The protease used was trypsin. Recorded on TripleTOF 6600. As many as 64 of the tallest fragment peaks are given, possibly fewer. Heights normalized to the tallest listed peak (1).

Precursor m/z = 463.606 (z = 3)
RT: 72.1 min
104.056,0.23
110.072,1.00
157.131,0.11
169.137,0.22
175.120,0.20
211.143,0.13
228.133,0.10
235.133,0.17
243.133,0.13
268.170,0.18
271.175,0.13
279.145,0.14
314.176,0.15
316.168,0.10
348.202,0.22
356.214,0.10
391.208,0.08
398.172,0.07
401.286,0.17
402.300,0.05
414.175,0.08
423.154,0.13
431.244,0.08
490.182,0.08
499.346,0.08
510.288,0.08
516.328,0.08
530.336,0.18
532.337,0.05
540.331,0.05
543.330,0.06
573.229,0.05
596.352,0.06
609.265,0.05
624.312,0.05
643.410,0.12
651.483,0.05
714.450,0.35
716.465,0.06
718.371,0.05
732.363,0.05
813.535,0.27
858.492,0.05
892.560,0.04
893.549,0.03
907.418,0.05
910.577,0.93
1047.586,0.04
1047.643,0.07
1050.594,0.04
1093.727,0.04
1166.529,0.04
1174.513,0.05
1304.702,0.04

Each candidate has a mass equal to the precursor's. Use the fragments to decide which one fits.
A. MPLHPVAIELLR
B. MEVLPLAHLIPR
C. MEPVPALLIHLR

Answer: A

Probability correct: 0.99
What each peak is: imm(H) = 110.072; y1 = 175.120; internal PL = 211.143; internal IE = 243.133; y2-NH3 = 271.175; internal PLH = 348.202; y3 = 401.286; y4 = 530.336; y5 = 643.410; y6 = 714.450; y7 = 813.535; y8-H2O = 892.560; y8-NH3 = 893.549; y8 = 910.577; y9 = 1047.643